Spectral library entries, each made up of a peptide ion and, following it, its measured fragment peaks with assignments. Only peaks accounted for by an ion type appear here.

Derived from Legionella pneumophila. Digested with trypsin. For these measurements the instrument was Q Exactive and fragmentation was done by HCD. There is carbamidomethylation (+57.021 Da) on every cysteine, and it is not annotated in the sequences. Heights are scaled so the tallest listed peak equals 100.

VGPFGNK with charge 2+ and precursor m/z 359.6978
120.081 (80.5) <immonium F> / 127.087 (12.2) <internal GP-CO> / 129.102 (68.1) <a2> / 130.086 (14.5) <y1-NH3> / 147.113 (30.1) <y1> /
155.082 (15.9) <internal GP> / 157.097 (36.2) <b2> / 261.155 (9.8) <y2> / 281.653 (88.0) <y5 2+> / 302.150 (8.6) <internal GPF> /
310.164 (9.2) <y6 2+> / 318.177 (39.2) <y3> / 465.246 (57.2) <y4> / 562.299 (47.9) <y5> / 619.320 (100.0) <y6>
Posterior probability: 99%

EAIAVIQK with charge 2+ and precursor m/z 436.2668
101.071 (5.6) <immonium Q> / 102.055 (7.1) <a1> / 129.102 (11.2) <y1-H2O> / 130.086 (9.1) <y1-NH3> / 143.118 (10.6) <internal AV-CO> /
147.113 (20.8) <y1> / 157.134 (14.4) <internal AI-CO> / 171.113 (10.0) <internal AV> / 173.092 (29.3) <a2> / 183.076 (25.4) <b2-H2O> /
185.128 (14.4) <internal AI> / 201.087 (25.0) <b2> / 242.150 (25.5) <internal IQ> / 257.161 (16.7) <y2-H2O> / 258.145 (33.6) <y2-NH3> /
275.171 (33.8) <y2> / 284.197 (16.1) <internal IAV> / 296.160 (47.9) <b3-H2O> / 341.218 (4.6) <internal VIQ> / 367.197 (31.8) <b4-H2O> /
388.255 (57.0) <y3> / 412.255 (4.3) <internal AVIQ> / 466.266 (5.3) <b5-H2O> / 487.324 (42.1) <y4> / 541.335 (4.5) <y5-NH3> /
558.361 (100.0) <y5> / 671.446 (20.8) <y6> / 742.482 (4.0) <y7>
Posterior probability: 99%

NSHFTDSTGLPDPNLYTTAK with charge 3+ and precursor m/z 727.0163
110.072 (7.6) <immonium H> / 120.081 (17.2) <immonium F> / 129.102 (10.3) <y1-H2O> / 136.076 (11.1) <immonium Y> / 147.113 (10.4) <y1> /
185.092 (24.7) <internal PD-CO> / 212.103 (10.2) <internal PN> / 213.087 (54.4) <internal PD> / 339.141 (12.7) <b3> / 420.245 (12.0) <y4> /
454.248 (27.4) <y8 2+> / 486.210 (12.9) <b4> / 560.288 (27.4) <y10 2+> / 583.309 (14.6) <y5> / 696.393 (9.1) <y6> /
702.285 (13.0) <b6> / 810.436 (8.6) <y7> / 907.489 (100.0) <y8> / 929.375 (36.9) <b9-H2O> / 947.386 (53.8) <b9> /
1022.516 (11.7) <y9> / 1032.474 (12.2) <a10> / 1060.469 (21.7) <b10> / 1119.568 (70.5) <y10>
Posterior probability: 99%

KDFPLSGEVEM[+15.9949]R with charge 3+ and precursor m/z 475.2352
102.055 (61.8) <immonium E> / 120.081 (61.5) <immonium F> / 175.119 (38.5) <y1> / 258.156 (44.1) <y2-CH4SO> / 274.103 (22.9) <internal SGE> /
322.155 (43.7) <y2> / 387.199 (62.0) <y3-CH4SO> / 391.197 (73.0) <b3> / 451.197 (92.2) <y3> / 486.267 (71.4) <y4-CH4SO> /
488.250 (78.7) <b4> / 550.266 (100.0) <y4> / 601.335 (46.2) <b5> / 672.331 (39.8) <y6-CH4SO> / 736.330 (41.8) <y6> /
745.388 (23.7) <b7> / 759.363 (65.2) <y7-CH4SO> / 823.362 (42.9) <y7> / 874.431 (32.2) <b8>
Posterior probability: 99%

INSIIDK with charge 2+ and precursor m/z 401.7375
129.102 (33.4) <y1-H2O> / 147.113 (37.7) <y1> / 200.139 (18.1) <a2> / 211.108 (21.7) <b2-NH3> / 228.134 (30.7) <b2> /
262.140 (64.6) <y2> / 297.155 (18.7) <b3-H2O> / 315.166 (35.8) <b3> / 375.224 (69.7) <y3> / 575.340 (80.3) <y5> /
672.356 (40.9) <y6-NH3> / 689.383 (100.0) <y6>
Posterior probability: 99%

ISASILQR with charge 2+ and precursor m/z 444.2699
173.129 (38.8) <a2> / 175.119 (34.2) <y1> / 183.113 (20.9) <b2-H2O> / 201.124 (32.6) <b2> / 416.262 (18.0) <y3> /
616.379 (33.7) <y5> / 687.416 (61.8) <y6> / 774.448 (100.0) <y7>
Posterior probability: 98%